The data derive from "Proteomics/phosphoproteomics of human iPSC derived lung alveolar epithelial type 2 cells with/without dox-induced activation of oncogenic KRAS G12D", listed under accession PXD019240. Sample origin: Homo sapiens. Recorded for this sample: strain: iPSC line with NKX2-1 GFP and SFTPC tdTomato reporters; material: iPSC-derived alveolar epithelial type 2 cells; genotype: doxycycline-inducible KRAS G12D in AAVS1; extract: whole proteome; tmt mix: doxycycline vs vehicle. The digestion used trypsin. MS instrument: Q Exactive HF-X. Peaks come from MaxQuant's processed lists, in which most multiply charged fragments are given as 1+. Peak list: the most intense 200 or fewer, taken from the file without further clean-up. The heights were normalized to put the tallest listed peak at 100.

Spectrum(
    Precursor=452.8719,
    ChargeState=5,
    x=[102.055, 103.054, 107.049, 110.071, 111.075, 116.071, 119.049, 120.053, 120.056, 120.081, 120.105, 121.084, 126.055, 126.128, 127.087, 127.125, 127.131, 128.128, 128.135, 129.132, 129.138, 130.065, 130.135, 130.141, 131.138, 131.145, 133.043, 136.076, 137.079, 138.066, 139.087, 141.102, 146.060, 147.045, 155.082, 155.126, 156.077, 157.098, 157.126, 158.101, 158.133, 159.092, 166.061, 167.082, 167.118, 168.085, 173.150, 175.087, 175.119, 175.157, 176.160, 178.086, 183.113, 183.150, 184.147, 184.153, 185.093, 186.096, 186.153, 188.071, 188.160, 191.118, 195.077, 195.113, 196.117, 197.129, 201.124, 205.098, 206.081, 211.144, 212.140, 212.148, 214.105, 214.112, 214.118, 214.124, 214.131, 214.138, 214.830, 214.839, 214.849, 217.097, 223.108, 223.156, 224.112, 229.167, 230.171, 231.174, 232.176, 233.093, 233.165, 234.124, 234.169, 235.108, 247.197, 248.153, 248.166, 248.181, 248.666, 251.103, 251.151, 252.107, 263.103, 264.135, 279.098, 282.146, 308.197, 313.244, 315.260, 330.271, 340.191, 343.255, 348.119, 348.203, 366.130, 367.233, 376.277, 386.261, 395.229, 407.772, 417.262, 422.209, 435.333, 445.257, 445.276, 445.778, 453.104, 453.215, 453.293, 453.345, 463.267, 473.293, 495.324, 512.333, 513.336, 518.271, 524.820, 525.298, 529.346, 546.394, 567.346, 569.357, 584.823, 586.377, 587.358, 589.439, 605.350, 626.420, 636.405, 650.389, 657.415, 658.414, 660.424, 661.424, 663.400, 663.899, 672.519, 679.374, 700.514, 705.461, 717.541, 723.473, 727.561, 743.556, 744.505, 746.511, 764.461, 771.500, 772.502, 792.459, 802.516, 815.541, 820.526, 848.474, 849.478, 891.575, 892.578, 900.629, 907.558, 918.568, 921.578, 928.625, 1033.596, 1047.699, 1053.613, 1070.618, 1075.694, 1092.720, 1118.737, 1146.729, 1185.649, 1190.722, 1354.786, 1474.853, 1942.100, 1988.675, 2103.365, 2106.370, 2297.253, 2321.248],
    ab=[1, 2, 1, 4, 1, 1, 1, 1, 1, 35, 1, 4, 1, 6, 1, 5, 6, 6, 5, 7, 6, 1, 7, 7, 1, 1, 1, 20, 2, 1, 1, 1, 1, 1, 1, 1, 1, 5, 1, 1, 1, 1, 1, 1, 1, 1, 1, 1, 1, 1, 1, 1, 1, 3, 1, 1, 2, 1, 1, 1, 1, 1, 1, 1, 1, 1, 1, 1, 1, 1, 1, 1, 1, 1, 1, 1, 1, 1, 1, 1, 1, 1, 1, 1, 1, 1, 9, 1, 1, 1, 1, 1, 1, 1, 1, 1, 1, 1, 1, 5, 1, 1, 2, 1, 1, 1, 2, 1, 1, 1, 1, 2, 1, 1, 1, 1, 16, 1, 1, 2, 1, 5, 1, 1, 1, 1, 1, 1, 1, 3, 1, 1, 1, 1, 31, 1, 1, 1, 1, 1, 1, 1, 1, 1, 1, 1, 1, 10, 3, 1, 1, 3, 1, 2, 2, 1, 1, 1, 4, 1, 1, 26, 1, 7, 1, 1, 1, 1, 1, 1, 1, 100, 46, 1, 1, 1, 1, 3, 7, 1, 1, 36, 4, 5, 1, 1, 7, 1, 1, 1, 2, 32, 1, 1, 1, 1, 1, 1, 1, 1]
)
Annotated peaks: 376.277 = y1 +K[TMT6plex], 513.336 = y2 +H, 626.420 = y3 +L, 723.473 = y4 +P, 820.526 = y5 +P, 907.558 = y6 +S, 1070.618 = y7 +Y, 1185.649 = y8 +D, 343.255 = b1 +[TMT6plex]-L, 700.514 = b2 +K[TMT6plex], 815.541 = b3 +D, 928.625 = b4 +L, 1075.694 = b5 +F, 1190.722 = b6 +D, 495.324 = y2-H2O, 705.461 = y4-H2O, 445.276 = y6-H2O++, 529.346 = b5-H2O++, 315.260 = a1, 672.519 = a2, 900.629 = a4, 1047.699 = a5, 157.098 = int SP-CO, 167.082 = int SP-H2O, 167.118 = int PP-CO, 183.150 = int PL-CO, 185.093 = int SP, 195.113 = int PP, 211.144 = int PL, 223.108 = int YS-CO, 223.156 = int LH-CO, 233.093 = int YS-H2O, 235.108 = int FD-CO, 251.103 = int YS, 251.151 = int LH, 263.103 = int FD, 264.135 = int SPP-H2O, 279.098 = int DY, 282.146 = int SPP, 308.197 = int PPL, 348.119 = int DYS-H2O, 348.203 = int PLH, 366.130 = int DYS, 395.229 = int SPPL, 445.257 = int PPLH, 473.293 = int K[TMT6plex]D, 586.377 = int K[TMT6plex]DL, 110.071 = immonium H, 120.081 = immonium F, 136.076 = immonium Y, 230.171 = cleaved tag, 126.128 = reporter, 127.125 = reporter, 127.131 = reporter, 128.128 = reporter, 128.135 = reporter, 129.132 = reporter, 129.138 = reporter, 130.135 = reporter, 130.141 = reporter, 131.138 = reporter, 131.145 = reporter, 111.075 = immonium H isotope, 121.084 = immonium F isotope, 137.079 = immonium Y isotope, 158.101 = int SP-CO isotope, 168.085 = int SP-H2O isotope, 184.153 = int PL-CO isotope, 186.096 = int SP isotope, 196.117 = int PP isotope, 212.148 = int PL isotope, 224.112 = int YS-CO isotope, 231.174 = cleaved tag isotope, 232.176 = cleaved tag 2nd isotope, 252.107 = int YS isotope
Top hit: [TMT6plex]-LK[TMT6plex]DLFDYSPPLHK[TMT6plex]
Estimated confidence: confident, 99%
Other contenders: none in contention
Mods: a TMT 6/10/11-plex tag on the N-terminus, a TMT 6/10/11-plex tag on K2 and a TMT 6/10/11-plex tag on K13
Formula: C99[13C]12H173N20[15N]3O26
Theoretical neutral mass: 2259.3236 Da
Intensity explained: 88%
Bonds covered: 12 of 12
From protein: Bcl-2-associated transcription factor 1 (BCLAF1, Q9NYF8)
Location: 505-517
Precursor neutral mass: 2259.323 Da
Residues the ladder does not order: none